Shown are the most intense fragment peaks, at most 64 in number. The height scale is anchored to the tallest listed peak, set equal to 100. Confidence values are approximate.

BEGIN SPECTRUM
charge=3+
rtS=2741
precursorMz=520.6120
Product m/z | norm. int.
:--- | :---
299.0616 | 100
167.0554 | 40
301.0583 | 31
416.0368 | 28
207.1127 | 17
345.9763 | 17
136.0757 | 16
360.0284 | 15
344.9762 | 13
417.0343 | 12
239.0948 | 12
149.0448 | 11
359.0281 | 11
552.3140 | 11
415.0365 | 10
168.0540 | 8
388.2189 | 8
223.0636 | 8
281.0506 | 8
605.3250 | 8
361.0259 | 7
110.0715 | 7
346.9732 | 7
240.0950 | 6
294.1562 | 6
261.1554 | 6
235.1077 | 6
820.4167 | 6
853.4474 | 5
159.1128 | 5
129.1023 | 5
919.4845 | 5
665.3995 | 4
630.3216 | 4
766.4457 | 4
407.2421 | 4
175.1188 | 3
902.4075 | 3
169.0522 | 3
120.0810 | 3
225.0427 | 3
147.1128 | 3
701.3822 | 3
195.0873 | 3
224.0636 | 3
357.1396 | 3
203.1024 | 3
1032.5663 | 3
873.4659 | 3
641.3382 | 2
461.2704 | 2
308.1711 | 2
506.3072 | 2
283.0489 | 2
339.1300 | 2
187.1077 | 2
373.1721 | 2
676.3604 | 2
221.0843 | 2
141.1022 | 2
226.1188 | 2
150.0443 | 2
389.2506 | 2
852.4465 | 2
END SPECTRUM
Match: AYVGHLVGSAGSSINK (secure, 99%)
Modifications: none
Formula: C68H110N20O22
Calculated mass: 1558.8104 Da
Precursor mass error: +2.4 ppm
Intensity explained: 16%
Bonds covered: 9 of 15
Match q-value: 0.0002
Protein: Vigilin (A0A0F7SKU2)
Protein's organism: Phaffia rhodozyma
Order not fixed by the main ion series: A1-Y2, V3-H5, G8-S9, G11-S12, S13-I14
Identified fragments: 147.1128 [y(1)] | 261.1554 [y(2)] | 461.2704 [y(4)] | 605.3250 [y(6)] | 676.3604 [y(7)] | 820.4167 [y(9)] | 919.4845 [y(10)] | 1032.5663 [y(11)] | 235.1077 [b(2)] | 641.3382 [b(6)] | 129.1023 [y(1)-H2O] | 207.1127 [a(2)] | 110.0715 [imm H] | 136.0757 [imm Y]

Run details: Sample organism: Phaffia rhodozyma. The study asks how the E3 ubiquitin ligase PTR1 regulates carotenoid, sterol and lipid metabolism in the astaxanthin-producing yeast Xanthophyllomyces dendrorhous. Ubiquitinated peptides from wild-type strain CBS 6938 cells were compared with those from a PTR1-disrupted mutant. Protein digestion was performed with trypsin. Peptides were fragmented with HCD and the spectra were recorded on Q Exactive HF-X.